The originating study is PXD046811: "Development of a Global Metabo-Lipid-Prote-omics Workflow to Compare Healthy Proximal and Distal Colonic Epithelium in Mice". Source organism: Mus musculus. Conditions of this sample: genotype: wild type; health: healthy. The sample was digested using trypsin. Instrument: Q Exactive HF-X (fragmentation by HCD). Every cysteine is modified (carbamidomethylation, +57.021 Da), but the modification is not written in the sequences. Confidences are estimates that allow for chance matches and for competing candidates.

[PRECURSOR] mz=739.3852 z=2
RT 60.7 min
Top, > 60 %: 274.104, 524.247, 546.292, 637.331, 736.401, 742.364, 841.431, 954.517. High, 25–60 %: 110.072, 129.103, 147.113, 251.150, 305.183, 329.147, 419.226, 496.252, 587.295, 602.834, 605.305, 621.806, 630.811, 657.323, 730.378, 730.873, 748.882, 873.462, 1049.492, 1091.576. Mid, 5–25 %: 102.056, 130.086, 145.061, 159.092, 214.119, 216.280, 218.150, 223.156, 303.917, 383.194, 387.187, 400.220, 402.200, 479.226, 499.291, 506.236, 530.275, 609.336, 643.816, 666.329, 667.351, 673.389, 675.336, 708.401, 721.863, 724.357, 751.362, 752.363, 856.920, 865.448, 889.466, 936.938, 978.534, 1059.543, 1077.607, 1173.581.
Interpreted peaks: 147.113 is y1 +K | 218.150 is y2 +A | 305.183 is y3 +S | 419.226 is y4 +N | 605.305 is y5 +W | 742.364 is y6 +H | 841.431 is y7 +V | 954.517 is y8 +L | 1091.576 is y9 +H | 546.292 is y9(2+) | 602.834 is y10(2+) +L | 667.351 is y11(2+) +E | 145.061 is b2 +SG | 274.104 is b3 +E | 387.187 is b4 +L | 524.247 is b5 +H | 637.331 is b6 +L | 736.401 is b7 +V | 873.462 is b8 +H | 1059.543 is b9 +W | 530.275 is b9(2+) | 1173.581 is b10 +N | 587.295 is b10(2+) | 630.811 is b11(2+) +S | 666.329 is b12(2+) +A | 129.103 is y1-H2O | 130.086 is y1-NH3 | 402.200 is y4-NH3 | 724.357 is y6-H2O | 506.236 is b5-H2O | 621.806 is b11-H2O(2+) | 657.323 is b12-H2O(2+) | 496.252 is a5 | 609.336 is a6 | 708.401 is a7 | 730.378 is precursor-H2O(2+) | 730.873 is precursor-NH3(2+) | 223.156 is internal LH-CO | 251.150 is internal LH | 102.056 is immonium E | 110.072 is immonium H | 159.092 is immonium W
Peptide call: SGELHLVHWNSAK
P(correct): 99%
Mods: none
Elemental formula: C66H100N20O19
Matched intensity: 81%
Peptide ends: one end was not made by the enzyme
Residues the ladder does not order: S1-G2